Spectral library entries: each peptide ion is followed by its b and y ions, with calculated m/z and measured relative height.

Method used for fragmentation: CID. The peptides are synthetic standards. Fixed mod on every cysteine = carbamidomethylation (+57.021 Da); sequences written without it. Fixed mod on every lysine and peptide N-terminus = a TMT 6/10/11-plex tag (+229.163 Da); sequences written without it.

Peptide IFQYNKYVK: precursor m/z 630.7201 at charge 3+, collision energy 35
188.642 1 y1 2+
343.254 14 b1
376.276 18 y1
475.344 11 y2
490.323 8 b2
498.336 9 y4 2+
555.358 13 y5 2+
618.381 7 b3
636.889 5 y6 2+
638.407 12 y3
700.919 15 y7 2+
708.408 29 b7 2+
757.942 21 b8 2+
774.453 100 y8 2+
781.445 6 b4
895.488 4 b5
995.665 1 y4
1109.708 2 y5
1272.772 1 y6

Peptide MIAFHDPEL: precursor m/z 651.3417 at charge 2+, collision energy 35
261.145 1 y2
358.197 44 y3
361.211 1 b1
414.698 1 y7 2+
415.233 4 b5 2+
471.240 1 y8 2+
472.747 36 b6 2+
473.224 35 y4
474.295 7 b2
521.273 9 b7 2+
545.332 7 b3
585.794 100 b8 2+
610.283 7 y5
692.400 16 b4
757.352 2 y6
828.389 2 y7
829.459 24 b5
941.473 1 y8
944.486 100 b6

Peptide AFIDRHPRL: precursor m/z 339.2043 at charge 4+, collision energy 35
132.102 1 y1
193.132 31 y3 2+
226.810 25 y5 3+
261.661 1 y4 2+
265.152 1 y6 3+
288.203 5 y2
301.207 21 b1
302.847 11 y7 3+
323.854 65 b6 3+
339.712 1 y5 2+
351.870 3 y8 3+
385.256 46 y3
397.225 100 y6 2+
408.238 3 b8 3+
416.748 30 b5 2+
448.276 41 b2
453.767 24 y7 2+
485.277 21 b6 2+
522.315 2 y4
527.301 2 y8 2+
561.360 1 b3
676.387 6 b4

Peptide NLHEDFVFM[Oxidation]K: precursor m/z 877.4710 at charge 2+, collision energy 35
344.213 19 b1
376.276 15 y1
457.297 24 b2
493.251 1 b6 2+
523.311 5 y2
594.356 21 b3
670.380 17 y3
689.837 3 b9 2+
705.868 12 y9 2+
723.399 28 b4
769.448 8 y4
838.426 100 b5
916.516 59 y5
985.494 19 b6
1031.543 21 y6
1084.562 27 b7
1160.586 18 y7
1231.631 15 b8
1297.645 24 y8
1378.666 11 b9
1410.729 8 y9

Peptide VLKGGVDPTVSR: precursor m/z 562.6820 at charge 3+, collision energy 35
175.119 22 y1
181.113 4 y3 2+
231.637 7 y4 2+
262.151 7 y2
280.164 11 y5 2+
329.239 30 b1
361.219 11 y3
400.294 48 b3 2+
415.722 7 y8 2+
428.805 19 b4 2+
442.323 22 b2
444.233 22 y9 2+
457.315 93 b5 2+
462.267 15 y4
506.850 74 b6 2+
559.320 100 y5
564.363 11 b7 2+
612.889 15 b8 2+
622.862 11 y10 2+
663.413 52 b9 2+
674.347 11 y6
679.404 63 y11 2+
712.948 44 b10 2+
756.464 41 b11 2+
799.581 52 b3
830.437 4 y8
856.602 4 b4
887.458 11 y9
1012.692 7 b6